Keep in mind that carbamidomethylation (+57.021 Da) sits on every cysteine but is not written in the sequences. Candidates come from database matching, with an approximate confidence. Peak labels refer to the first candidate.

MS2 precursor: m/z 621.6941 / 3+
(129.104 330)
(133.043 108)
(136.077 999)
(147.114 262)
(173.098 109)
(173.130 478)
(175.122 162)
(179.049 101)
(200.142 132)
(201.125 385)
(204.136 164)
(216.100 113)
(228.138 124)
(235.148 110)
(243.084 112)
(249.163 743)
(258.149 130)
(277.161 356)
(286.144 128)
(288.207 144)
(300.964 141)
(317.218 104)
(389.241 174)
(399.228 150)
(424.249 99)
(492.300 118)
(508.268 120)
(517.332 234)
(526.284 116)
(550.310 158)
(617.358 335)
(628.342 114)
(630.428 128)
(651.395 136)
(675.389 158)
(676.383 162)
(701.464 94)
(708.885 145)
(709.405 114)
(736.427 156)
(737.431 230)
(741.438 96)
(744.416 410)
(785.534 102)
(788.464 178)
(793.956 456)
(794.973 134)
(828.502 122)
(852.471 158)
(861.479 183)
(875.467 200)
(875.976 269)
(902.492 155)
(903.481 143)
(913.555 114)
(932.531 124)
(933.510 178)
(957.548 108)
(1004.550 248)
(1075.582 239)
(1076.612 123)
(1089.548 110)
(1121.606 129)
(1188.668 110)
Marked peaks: y1-H2O 129.104, immonium Y 136.077, y1 147.114, a2 249.163, y2-H2O 258.149, y3 389.241, internal-VADI 399.228, y11 2+ 651.395, y12 2+ 708.885, y13 2+ 744.416, b7 788.464, y14 2+ 793.956, y15 2+ 875.467, y15 2+ 13C 875.976, y8 1004.550, y9 1075.582, y10 1188.668
Putative peptide: IYVADILAHEIHVLEK
Reliability: 0.99
PTMs: none
Chemical formula: C87H139N21O24
Calculated mass: 1862.0302 Da
Explained intensity: 42%
Bonds covered: 10 of 15
Source protein: Serum paraoxonase/arylesterase 2 (PON2, Q15165)
Protein positions: 234-249
Organism: Homo sapiens
Neutral mass: 1862.060 Da
Order not shown by the fragments: H9-V13, L14-E15

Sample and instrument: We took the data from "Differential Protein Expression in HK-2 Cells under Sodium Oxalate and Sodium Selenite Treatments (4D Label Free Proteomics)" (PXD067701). The sample was sourced from Homo sapiens. Experimental condition: strain: HK-2; material: cells. The digest was prepared with trypsin. Which instrument and fragmentation? Q Exactive and HCD.